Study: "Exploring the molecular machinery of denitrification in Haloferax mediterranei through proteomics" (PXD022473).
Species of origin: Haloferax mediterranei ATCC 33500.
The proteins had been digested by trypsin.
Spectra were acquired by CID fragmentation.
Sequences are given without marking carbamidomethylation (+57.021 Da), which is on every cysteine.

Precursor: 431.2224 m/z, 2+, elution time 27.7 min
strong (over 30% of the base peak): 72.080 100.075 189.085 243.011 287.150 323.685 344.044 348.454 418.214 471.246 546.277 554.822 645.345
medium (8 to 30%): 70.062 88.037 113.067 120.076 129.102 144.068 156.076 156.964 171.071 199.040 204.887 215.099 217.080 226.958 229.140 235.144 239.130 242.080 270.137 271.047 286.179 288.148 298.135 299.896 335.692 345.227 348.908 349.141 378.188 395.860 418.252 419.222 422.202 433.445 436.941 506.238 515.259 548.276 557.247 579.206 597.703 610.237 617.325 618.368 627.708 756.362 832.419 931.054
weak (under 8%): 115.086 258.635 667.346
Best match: DTVQWGR
ID confidence: 70%
Measured neutral mass: 860.430 Da
Peak assignments: imm. V = 72.080, a2 = 189.085, b2 = 217.080, b3-H2O = 298.135, y3 = 418.214, precursor-H2O^2+ = 422.202, internal TVQW = 515.259, y4 = 546.277, y5 = 645.345